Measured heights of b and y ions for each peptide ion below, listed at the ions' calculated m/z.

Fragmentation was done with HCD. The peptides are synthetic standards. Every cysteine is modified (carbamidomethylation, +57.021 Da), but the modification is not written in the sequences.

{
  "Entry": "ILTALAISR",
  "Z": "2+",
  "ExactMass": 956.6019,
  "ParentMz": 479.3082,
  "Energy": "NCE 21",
  "msms": [[731.441,999,"y7"],[227.175,500,"b2"],[446.272,217,"y4"],[559.356,196,"y5"],[630.393,164,"y6"],[328.223,83,"b3"],[375.235,82,"y3"],[366.224,82,"y7++"],[844.525,75,"y8"],[399.260,68,"b4"],[512.344,45,"b5"],[262.151,38,"y2"],[422.766,29,"y8++"],[583.381,24,"b6"],[175.119,10,"y1"],[280.182,9,"y5++"],[696.465,7,"b7"],[315.700,3,"y6++"],[783.497,1,"b8"]]
}

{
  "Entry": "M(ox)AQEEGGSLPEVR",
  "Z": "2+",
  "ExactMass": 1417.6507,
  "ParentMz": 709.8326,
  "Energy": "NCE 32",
  "msms": [[814.442,999,"y8"],[1072.527,741,"y10"],[500.283,728,"y4"],[943.484,710,"y9"],[347.138,396,"b3"],[1200.585,261,"y11"],[274.187,252,"y2"],[219.080,239,"b2"],[757.420,217,"y7"],[613.367,148,"y5"],[700.399,132,"y6"],[476.181,122,"b4"],[175.119,112,"y1"],[1271.623,91,"y12"],[605.224,56,"b5"],[403.230,38,"y3"],[600.796,20,"y11++"],[806.299,18,"b8"],[662.245,7,"b6"],[719.266,6,"b7"]]
}

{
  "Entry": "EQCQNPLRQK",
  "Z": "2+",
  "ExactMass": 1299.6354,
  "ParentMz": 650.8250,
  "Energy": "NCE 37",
  "msms": [[641.409,999,"y5"],[1043.542,563,"y8"],[755.452,491,"y6"],[883.511,263,"y7"],[147.113,224,"y1"],[431.272,188,"y3"],[1171.600,164,"y9"],[258.108,155,"b2"],[418.139,94,"b3"],[522.274,80,"y8++"],[275.171,78,"y2"],[544.357,63,"y4"],[1154.537,55,"b9"],[586.304,50,"y9++"]]
}

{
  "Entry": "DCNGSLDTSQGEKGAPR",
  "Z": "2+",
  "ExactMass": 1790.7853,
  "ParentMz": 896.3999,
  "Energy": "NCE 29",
  "msms": [[1145.555,999,"y11"],[1258.639,818,"y12"],[1030.528,740,"y10"],[838.886,570,"y16++"],[272.172,560,"y2"],[929.480,538,"y9"],[400.230,459,"y4"],[1402.692,410,"y14"],[758.871,405,"y15++"],[528.325,380,"y5"],[276.065,354,"b2"],[714.389,313,"y7"],[1345.671,256,"y13"],[762.272,231,"b7"],[842.448,212,"y8"],[701.850,210,"y14++"],[343.209,196,"y3"],[515.767,183,"y10++"],[447.129,160,"b4"]]
}

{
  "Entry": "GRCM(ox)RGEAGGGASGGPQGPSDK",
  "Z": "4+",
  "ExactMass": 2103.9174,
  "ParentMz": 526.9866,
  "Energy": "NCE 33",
  "msms": [[689.291,999,"b15++"],[588.753,583,"b12++"],[364.682,557,"y7++"],[503.246,550,"y5"],[553.235,453,"b11++"],[660.780,270,"b14++"],[728.357,249,"y7"],[632.269,191,"b13++"],[393.193,164,"y8++"],[446.225,155,"y4"],[842.400,147,"y9"],[524.724,94,"b10++"],[631.305,90,"y6"],[421.849,86,"b13+++"],[785.379,74,"y8"],[615.269,74,"b20+++"],[147.113,59,"y1"],[262.140,58,"y2"]]
}

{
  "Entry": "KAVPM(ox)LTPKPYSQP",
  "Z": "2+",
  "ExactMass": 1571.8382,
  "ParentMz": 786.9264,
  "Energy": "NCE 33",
  "msms": [[299.208,999,"b3"],[591.277,317,"y5"],[816.425,287,"y7"],[116.071,280,"y1"],[757.428,243,"b7"],[637.826,230,"y11++"],[1274.645,210,"y11"],[729.395,196,"b13++"],[200.139,170,"b2"],[656.380,104,"b6"],[917.473,102,"y8"],[1030.557,81,"y9"],[543.296,76,"b5"],[719.372,74,"y6"],[982.575,68,"b9"],[244.129,66,"y2"],[1177.592,60,"y10"],[331.161,38,"y3"]]
}

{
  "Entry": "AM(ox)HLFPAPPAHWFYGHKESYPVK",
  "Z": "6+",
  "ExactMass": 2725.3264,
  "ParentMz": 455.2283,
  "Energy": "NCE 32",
  "msms": [[343.234,999,"y3"],[356.139,931,"b3"],[147.113,839,"y1"],[616.291,818,"b5"],[469.223,743,"b4"],[403.208,447,"y10+++"],[648.325,447,"y16+++"],[441.221,368,"b8++"],[246.181,288,"y2"],[172.121,261,"y3++"],[615.974,242,"y15+++"],[559.944,239,"y13+++"],[722.372,237,"y6"],[677.843,208,"y11++"],[357.176,191,"b6++"],[770.883,187,"y12++"],[850.467,182,"y7"],[593.329,149,"y5"],[392.694,105,"b7++"],[604.309,101,"y10++"],[1044.547,97,"y9"],[522.777,94,"y9++"],[839.412,94,"y13++"],[494.267,91,"y8++"],[923.457,83,"y15++"],[506.297,72,"y4"],[425.737,68,"y7++"],[219.080,67,"b2"],[235.115,67,"b4++"],[704.355,67,"y18+++"],[308.649,62,"b5++"]]
}

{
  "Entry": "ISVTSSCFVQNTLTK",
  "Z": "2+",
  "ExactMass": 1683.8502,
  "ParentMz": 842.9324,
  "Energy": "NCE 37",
  "msms": [[201.123,999,"b2"],[704.394,491,"y6"],[576.335,430,"y5"],[248.160,393,"y2"],[803.462,363,"y7"],[1284.625,323,"y11"],[1110.561,290,"y9"],[1197.593,289,"y10"],[462.292,276,"y4"],[147.113,273,"y1"],[950.531,238,"y8"],[361.245,219,"y3"],[1385.673,187,"y12"],[401.239,115,"b4"]]
}

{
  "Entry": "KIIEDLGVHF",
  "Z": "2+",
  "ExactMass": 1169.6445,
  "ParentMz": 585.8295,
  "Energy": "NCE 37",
  "msms": [[303.145,999,"y2"],[929.473,133,"y8"],[572.319,124,"y5"],[459.235,119,"y4"],[242.186,73,"b2"],[816.389,73,"y7"],[687.346,64,"y6"],[402.214,64,"y3"],[599.340,53,"b5"],[868.514,47,"b8"],[355.270,46,"b3"],[769.445,40,"b7"],[1042.557,38,"y9"],[166.086,27,"y1"],[484.313,14,"b4"],[712.424,14,"b6"],[503.290,5,"b9++"]]
}

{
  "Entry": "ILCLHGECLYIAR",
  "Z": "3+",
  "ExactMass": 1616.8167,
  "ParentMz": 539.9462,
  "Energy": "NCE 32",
  "msms": [[559.774,999,"y9++"],[696.332,902,"y11++"],[752.874,800,"y12++"],[981.482,771,"y8"],[522.303,381,"y4"],[1118.541,299,"y9"],[359.240,227,"y3"],[795.418,169,"y6"],[616.316,159,"y10++"],[227.175,151,"b2"],[175.119,142,"y1"],[983.444,126,"b8"],[635.388,121,"y5"],[246.156,121,"y2"],[924.461,118,"y7"],[1231.625,68,"y10"],[387.206,62,"b3"],[823.413,38,"b7"],[1096.528,25,"b9"],[492.225,19,"b8++"],[637.349,17,"b5"],[1259.591,17,"b10"],[261.655,13,"y4++"],[694.370,11,"b6"],[398.213,10,"y6++"]]
}

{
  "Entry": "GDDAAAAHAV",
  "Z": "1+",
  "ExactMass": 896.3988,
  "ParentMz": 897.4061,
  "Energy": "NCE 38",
  "msms": [[326.182,999,"y3"],[359.120,502,"b4"],[288.083,486,"b3"],[430.157,439,"b5"],[501.194,389,"b6"],[709.290,304,"b8"],[572.231,202,"b7"],[397.219,159,"y4"],[173.056,122,"b2"],[468.257,77,"y5"],[780.327,60,"b9"],[189.123,58,"y2"],[539.294,27,"y6"]]
}

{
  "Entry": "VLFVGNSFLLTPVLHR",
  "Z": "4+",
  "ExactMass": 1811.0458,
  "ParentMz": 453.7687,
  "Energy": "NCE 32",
  "msms": [[621.383,999,"y5"],[524.330,997,"y4"],[213.160,976,"b2"],[425.262,963,"y3"],[175.119,757,"y1"],[311.195,619,"y5++"],[360.228,542,"b3"],[312.178,432,"y2"],[835.515,244,"y7"],[722.431,237,"y6"],[717.393,230,"b7"],[459.297,139,"b4"],[361.719,121,"y6++"],[516.318,103,"b5"]]
}